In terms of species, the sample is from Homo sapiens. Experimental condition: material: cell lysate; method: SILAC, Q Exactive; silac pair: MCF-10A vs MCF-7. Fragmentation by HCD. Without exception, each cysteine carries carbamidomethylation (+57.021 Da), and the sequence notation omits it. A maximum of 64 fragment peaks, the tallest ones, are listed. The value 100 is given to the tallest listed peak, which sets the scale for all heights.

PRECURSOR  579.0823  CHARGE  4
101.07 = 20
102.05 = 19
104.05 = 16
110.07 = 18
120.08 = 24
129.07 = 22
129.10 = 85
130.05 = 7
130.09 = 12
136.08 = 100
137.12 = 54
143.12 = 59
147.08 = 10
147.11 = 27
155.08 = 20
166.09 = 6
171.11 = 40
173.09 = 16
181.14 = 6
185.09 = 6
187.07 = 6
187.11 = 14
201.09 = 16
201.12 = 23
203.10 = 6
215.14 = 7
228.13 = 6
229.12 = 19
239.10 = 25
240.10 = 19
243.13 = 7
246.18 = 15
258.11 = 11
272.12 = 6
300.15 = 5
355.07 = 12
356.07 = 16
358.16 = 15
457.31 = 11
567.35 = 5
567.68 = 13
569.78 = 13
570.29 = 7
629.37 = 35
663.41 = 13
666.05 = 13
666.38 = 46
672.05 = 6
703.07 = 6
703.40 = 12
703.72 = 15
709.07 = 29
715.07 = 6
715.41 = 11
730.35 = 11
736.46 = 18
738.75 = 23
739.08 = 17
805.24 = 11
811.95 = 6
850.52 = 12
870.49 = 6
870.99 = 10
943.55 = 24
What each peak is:
101.07,Imm-Q
102.05,Imm-E
129.10,y1-H2O
130.09,y1-NH3
143.12,a2
147.11,y1
171.11,b2
246.18,y2
300.15,b3
358.16,int(EDI)
567.35,y15 3+
629.37,y17 3+
672.05,y18 3+
715.07,y19 3+
715.41,y19 3+ M+1
736.46,y13 2+
738.75,y20 3+
850.52,y15 2+
943.55,y17 2+
Leading candidate: VAEQGEDITSKKDRGVLKIVK
Assignment confidence: 0.90
Other contenders: none found
Elemental formula: C100H177N29O33 | Precursor error: -2.7 ppm | Source protein: Peptidyl-prolyl cis-trans isomerase FKBP5 (FKBP5, Q13451) | Protein positions: 18-38 | Precursor neutral mass: 2312.300 Da